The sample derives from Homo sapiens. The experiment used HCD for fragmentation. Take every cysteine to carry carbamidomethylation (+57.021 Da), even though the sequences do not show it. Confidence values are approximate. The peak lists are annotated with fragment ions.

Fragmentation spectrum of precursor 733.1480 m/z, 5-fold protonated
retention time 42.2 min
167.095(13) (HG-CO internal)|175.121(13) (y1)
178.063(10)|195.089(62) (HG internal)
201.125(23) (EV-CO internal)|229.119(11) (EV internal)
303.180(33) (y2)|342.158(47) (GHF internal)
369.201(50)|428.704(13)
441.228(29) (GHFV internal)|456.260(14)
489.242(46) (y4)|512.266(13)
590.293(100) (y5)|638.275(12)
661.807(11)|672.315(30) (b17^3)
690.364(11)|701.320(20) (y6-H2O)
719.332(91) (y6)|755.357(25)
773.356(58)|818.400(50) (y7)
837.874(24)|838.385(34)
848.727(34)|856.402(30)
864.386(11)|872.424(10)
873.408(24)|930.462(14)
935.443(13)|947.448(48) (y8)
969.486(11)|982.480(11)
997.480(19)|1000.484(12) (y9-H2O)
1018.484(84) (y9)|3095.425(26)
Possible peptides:
1. (+42.01)-HDHGRTWARGHFVAQDTLECQVAEVETGEQR, 0.90
Molecular formula: C154H233N51O52S | Theoretical neutral mass: 3660.6876 Da | Explained intensity: 60% | Bond coverage: 9 of 30 | From protein: Sialidase-2 (NEU2, Q9Y3R4) | Location: 200-230 | Order not fixed by the main ion series: H1-T17, L18-V22, G28-E29